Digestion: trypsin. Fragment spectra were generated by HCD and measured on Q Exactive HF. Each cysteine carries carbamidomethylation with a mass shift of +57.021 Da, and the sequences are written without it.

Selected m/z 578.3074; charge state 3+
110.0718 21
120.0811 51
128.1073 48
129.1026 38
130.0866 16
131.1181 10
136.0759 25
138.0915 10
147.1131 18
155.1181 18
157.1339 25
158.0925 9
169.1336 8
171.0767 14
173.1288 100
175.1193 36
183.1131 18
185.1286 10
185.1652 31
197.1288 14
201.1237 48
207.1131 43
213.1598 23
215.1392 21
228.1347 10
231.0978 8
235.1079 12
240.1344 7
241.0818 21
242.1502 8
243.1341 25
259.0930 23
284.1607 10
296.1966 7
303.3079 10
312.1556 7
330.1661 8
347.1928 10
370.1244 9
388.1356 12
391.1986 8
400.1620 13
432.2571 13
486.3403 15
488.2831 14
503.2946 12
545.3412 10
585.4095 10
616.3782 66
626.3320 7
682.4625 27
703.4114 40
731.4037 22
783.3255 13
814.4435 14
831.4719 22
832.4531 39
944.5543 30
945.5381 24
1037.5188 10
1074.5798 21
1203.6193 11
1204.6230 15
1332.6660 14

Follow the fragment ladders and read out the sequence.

Precursor record: m/z 578.3074 | charge 3+ | neutral mass 1731.900 Da.

y series, read from the C-terminus, beginning at water plus a proton (19.018):
y1 147.1131: +128.0953 = K
y3 347.1928: +200.0797 = possibly A + E
y4 503.2946: +156.1018 = R
y5 616.3782: +113.0836 = L/I
y6 731.4037: +115.0255 = D
y7 832.4531: +101.0494 = T
y8 945.5381: +113.0850 = L/I
y9 1074.5798: +129.0417 = E
y10 1203.6193: +129.0395 = E
y11 1332.6660: +129.0467 = E
Final y -> MH+: 400.24 = unidentified residues

Sequence with mass gaps: (400.24 Da)EEELTDLR(200.0797 Da)K. L = Leu or Ile.

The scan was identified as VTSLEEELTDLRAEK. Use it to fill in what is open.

400.24: VTSL, 400.232 by calculation
200.0797: AE, 200.080 by calculation
The peptide's calculated mass is 1731.889 Da.

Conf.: confident, 99%
Peak annotations: y1-H2O 129.1026, y1-NH3 130.0866, y1 147.1131, a2 173.1288, b2-H2O 183.1131, b2 201.1237, y3-NH3 330.1661, y3 347.1928, int. EEE-H2O 370.1244, int. EEE 388.1356, y4 503.2946, y5 616.3782, y6 731.4037, y7-H2O 814.4435, y7 832.4531, y8 945.5381, y9 1074.5798, y10 1203.6193, y10 isotope 1204.6230, y11 1332.6660